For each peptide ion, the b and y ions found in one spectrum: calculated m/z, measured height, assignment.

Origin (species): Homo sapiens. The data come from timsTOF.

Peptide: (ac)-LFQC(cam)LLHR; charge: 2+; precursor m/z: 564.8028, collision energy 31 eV
303.1703;83 b2,
312.1779;100 y2,
425.2619;81 y3,
431.2289;64 b3,
538.3460;85 y4,
591.2595;59 b4,
698.3766;61 y5,
704.3436;80 b5,
817.4277;48 b6,
826.4352;50 y6,
954.4866;32 b7,
973.5037;64 y7

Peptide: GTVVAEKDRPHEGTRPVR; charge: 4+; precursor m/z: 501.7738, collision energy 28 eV
258.1448;73 b3,
343.2088;54 y6^2,
371.2401;30 y3,
407.7301;47 y7^2,
428.2504;57 b5,
524.7859;11 y9^2,
527.2880;58 b10^2,
602.8365;100 y10^2,
660.3387;64 b12^2,
660.3500;38 y11^2,
685.4104;15 y6,
824.4373;60 y14^2

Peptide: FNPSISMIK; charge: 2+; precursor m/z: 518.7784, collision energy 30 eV
260.1969;17 y2,
262.1186;30 b2,
391.2374;17 y3,
478.2694;23 y4,
591.3535;16 y5,
678.3855;31 y6,
775.4382;100 y7,
777.3600;8 b7,
889.4811;13 y8,
890.4440;18 b8

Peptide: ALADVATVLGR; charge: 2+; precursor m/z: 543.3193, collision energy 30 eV
232.1404;29 y2,
256.1656;28 b3,
345.2245;27 y3,
371.1925;29 b4,
444.2929;79 y4,
470.2609;29 b5,
541.2980;14 b6,
545.3406;68 y5,
616.3777;99 y6,
642.3457;20 b7,
715.4461;26 y7,
741.4141;13 b8,
830.4730;48 y8,
901.5101;100 y9,
1014.5942;24 y10

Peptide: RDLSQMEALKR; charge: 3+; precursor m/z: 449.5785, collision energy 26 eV
272.1353;46 b2,
366.1789;56 b6^2,
374.2127;67 y6^2,
385.2194;86 b3,
416.2980;49 y3,
472.2514;37 b4,
487.3351;100 y4,
538.3000;14 y9^2,
600.3100;98 b5,
616.3777;43 y5,
731.3505;87 b6,
747.4182;41 y6,
860.3931;29 b7,
875.4767;24 y7,
931.4302;55 b8

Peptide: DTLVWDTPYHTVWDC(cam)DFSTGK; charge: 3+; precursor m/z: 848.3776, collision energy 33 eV
217.0819;20 b2,
330.1660;100 b3,
392.2140;23 y4,
429.2344;52 b4,
558.2267;53 y9^2,
615.3137;50 b5,
714.8433;61 b12^2,
730.3406;20 b6,
808.3459;24 y13^2,
814.3400;23 y7,
831.3883;16 b7,
856.8723;34 y14^2,
907.3961;27 y15^2,
929.3669;20 y8,
964.9096;74 y16^2,
1002.9253;34 b16^2,
1057.9492;88 y17^2,
1107.4835;41 y18^2,
1115.4463;54 y9,
1164.0255;25 y19^2,
1214.5146;22 y10,
1214.5493;17 y20^2,
1329.6110;14 b11,
1428.6794;13 b12

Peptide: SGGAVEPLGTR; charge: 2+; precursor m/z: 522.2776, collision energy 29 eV
202.0822;23 b3,
273.1194;27 b4,
276.1666;15 y2,
333.1881;12 y3,
372.1878;18 b5,
446.2722;31 y4,
501.2303;32 b6,
543.3250;100 y5,
598.2831;11 b7,
672.3675;84 y6,
771.4359;55 y7,
842.4730;14 y8,
899.4945;21 y9,
956.5160;14 y10

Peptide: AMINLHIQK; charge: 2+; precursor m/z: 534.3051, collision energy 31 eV
316.1689;50 b3,
388.2554;56 y3,
430.2119;43 b4,
525.3143;99 y4,
543.2960;31 b5,
638.3984;42 y5,
680.3549;46 b6,
752.4413;100 y6,
793.4389;18 b7,
865.5254;92 y7,
996.5659;21 y8